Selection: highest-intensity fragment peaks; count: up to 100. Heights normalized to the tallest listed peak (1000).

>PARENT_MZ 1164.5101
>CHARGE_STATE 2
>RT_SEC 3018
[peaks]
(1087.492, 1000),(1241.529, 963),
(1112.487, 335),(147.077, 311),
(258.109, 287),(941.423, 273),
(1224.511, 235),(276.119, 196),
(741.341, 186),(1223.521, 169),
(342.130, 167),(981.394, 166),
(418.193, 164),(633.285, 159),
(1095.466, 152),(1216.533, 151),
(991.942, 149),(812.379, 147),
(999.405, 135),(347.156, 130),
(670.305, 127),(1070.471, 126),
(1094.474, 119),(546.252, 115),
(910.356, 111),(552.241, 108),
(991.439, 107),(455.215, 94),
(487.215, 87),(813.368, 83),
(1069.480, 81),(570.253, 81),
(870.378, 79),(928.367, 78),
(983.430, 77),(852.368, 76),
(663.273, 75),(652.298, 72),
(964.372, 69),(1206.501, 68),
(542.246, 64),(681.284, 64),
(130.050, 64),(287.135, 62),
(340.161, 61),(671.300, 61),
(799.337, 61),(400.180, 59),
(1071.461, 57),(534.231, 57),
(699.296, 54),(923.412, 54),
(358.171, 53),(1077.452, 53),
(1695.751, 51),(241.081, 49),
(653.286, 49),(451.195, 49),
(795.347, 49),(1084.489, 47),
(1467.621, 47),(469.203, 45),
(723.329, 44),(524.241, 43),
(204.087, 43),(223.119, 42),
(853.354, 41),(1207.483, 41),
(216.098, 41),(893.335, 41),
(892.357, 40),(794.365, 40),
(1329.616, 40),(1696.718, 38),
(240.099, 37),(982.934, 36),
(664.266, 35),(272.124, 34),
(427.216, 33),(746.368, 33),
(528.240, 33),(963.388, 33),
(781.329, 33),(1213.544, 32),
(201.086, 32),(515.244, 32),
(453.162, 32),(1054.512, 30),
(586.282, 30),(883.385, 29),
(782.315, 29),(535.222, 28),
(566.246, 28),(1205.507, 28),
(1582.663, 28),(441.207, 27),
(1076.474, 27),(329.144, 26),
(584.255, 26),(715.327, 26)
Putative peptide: EPNQTENDALEPEDLSQAAEQ, confident, 99%
Mass error: +0.8 ppm; Bond coverage: 15 of 20; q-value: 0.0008; Protein: Somatostatin (SST, P61278); Location: 59-79; Precursor neutral mass: 2327.006 Da; Residues the ladder does not order: E1-Q4, N7-D8, P12-E13
Fragment annotation:
1087.49 → y10
1241.53 → b11
1112.49 → b10
147.08 → y1
258.11 → y2-H2O
1224.51 → b11-NH3
276.12 → y2
1223.52 → b11-H2O
342.13 → int. PED
981.39 → b9-H2O
418.19 → y4
633.29 → y6
1095.47 → b10-NH3
1216.53 → y11
999.41 → b9
347.16 → y3
670.31 → int. PEDLSQ
1070.47 → y10-NH3
1094.47 → b10-H2O
546.25 → y5
910.36 → b8-H2O
552.24 → b5-H2O
455.22 → int. PEDL
1069.48 → y10-H2O
570.25 → b5
928.37 → b8
542.25 → int. PEDLS
681.28 → b6-H2O
130.05 → y1-NH3
287.14 → int. SQA
340.16 → int. PNQ
671.30 → a6
400.18 → y4-H2O
699.30 → b6
358.17 → int. SQAA
1695.75 → b15
451.20 → b4-H2O
1084.49 → a10
1467.62 → b13
469.20 → b4
216.10 → int. SQ
1329.62 → y12
272.12 → int. AAE
746.37 → y7
528.24 → y5-H2O
201.09 → int. AE
1582.66 → b14
441.21 → a4
329.14 → y3-H2O

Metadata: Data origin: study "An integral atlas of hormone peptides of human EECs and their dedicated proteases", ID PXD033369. The origin of the sample is Homo sapiens. Sample conditions: genotype: wild type. Digestion: none; peptides measured without protease treatment. Source instrument: Orbitrap Exploris 480.